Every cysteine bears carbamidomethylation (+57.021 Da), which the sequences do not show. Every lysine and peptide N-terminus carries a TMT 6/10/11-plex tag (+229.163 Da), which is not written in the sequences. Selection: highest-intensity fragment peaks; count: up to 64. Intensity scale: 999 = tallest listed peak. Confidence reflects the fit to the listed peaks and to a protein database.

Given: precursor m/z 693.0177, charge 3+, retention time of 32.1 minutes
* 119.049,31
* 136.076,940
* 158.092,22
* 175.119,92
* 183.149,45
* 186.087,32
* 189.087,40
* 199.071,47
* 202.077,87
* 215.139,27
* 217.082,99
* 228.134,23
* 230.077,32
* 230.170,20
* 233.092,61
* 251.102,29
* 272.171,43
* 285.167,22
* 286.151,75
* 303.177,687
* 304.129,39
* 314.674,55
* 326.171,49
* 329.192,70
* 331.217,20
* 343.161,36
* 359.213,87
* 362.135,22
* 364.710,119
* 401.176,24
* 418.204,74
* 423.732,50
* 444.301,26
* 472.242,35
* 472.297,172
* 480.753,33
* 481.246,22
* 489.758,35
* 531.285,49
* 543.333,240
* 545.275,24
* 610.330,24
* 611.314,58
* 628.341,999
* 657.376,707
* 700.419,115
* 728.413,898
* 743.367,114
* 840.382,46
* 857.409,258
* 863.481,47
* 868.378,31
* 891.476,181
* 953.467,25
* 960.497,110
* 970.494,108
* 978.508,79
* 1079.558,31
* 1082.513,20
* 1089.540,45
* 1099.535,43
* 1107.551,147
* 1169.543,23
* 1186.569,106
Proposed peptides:
1) EIANAYSELNDPIDQR 0.99
Modified residues: only the fixed ones; Chemical formula: C86[13C]4H142N23[15N]O32; Theoretical neutral mass: 2076.0327 Da; Mass error: -0.7 ppm; Explained intensity: 91%; Backbone bonds with an ion: 15 of 15; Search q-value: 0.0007
Labelled peaks:
  136.076 imm(Y)
  158.092 y1-NH3
  175.119 y1
  186.087 internal-AN
  189.087 internal-SE-CO
  199.071 internal-SE-H2O
  217.082 internal-SE
  228.134 internal-LN
  230.077 internal-ND
  230.170 cleaved tag
  233.092 internal-YS-H2O
  251.102 internal-YS
  285.167 y2-H2O
  286.151 y2-NH3
  303.177 y2
  314.674 y5 2+
  326.171 internal-DPI
  331.217 a1
  343.161 internal-LND
  359.213 b1
  401.176 y3-NH3
  418.204 y3
  444.301 a2
  472.297 b2
  531.285 y4
  543.333 b3
  610.330 y5-H2O
  611.314 y5-NH3
  628.341 y5
  657.376 b4
  700.419 a5
  728.413 b5
  743.367 y6
  840.382 y7-NH3
  857.409 y7
  863.481 a6
  891.476 b6
  953.467 y8-NH3
  960.497 b7-H2O
  970.494 y8
  978.508 b7
  1079.558 a8
  1082.513 y9-NH3
  1089.540 b8-H2O
  1099.535 y9
  1107.551 b8
  1169.543 y10-NH3
  1186.569 y10

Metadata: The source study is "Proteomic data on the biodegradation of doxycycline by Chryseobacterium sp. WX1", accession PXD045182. Source organism: Chryseobacterium sp. P567. Digestion: trypsin. Instrument used: Orbitrap Exploris 480. Fragmentation used: HCD.